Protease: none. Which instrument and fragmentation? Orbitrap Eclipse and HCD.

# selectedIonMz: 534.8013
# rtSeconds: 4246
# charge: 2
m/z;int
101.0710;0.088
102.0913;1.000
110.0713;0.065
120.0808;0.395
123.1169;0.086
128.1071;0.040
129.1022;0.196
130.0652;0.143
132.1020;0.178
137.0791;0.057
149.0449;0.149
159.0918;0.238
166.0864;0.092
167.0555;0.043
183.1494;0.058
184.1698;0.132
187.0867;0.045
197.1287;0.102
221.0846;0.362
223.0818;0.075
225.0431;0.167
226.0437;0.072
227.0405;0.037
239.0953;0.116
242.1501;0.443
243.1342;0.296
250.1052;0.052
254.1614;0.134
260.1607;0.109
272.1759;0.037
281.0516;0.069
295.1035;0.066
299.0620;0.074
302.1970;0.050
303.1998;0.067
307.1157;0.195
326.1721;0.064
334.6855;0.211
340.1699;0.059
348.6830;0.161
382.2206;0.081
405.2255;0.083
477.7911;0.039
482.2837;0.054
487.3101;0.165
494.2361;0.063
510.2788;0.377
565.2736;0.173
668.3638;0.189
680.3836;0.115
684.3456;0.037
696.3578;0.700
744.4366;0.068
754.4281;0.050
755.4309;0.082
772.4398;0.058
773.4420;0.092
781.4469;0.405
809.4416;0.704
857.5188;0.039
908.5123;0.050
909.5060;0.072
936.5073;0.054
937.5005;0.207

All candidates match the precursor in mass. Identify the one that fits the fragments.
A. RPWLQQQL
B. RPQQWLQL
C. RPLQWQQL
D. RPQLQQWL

B: RPQQWLQL. Series b and y, matched ions: 6 for A, 10 for B, 6 for C and 4 for D.

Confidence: very high
Peak annotations: 101.0710 (imm Q) | 132.1020 (y1+) | 159.0918 (imm W) | 242.1501 (y2-H2O+) | 243.1342 (y2-NH3+) | 254.1614 (b2+) | 260.1607 (y2+) | 340.1699 (b5-NH3++) | 348.6830 (b5++) | 382.2206 (b3+) | 405.2255 (b6++) | 482.2837 (a4+) | 510.2788 (b4+) | 668.3638 (a5+) | 696.3578 (b5+) | 781.4469 (a6+) | 809.4416 (b6+) | 909.5060 (a7+) | 937.5005 (b7+)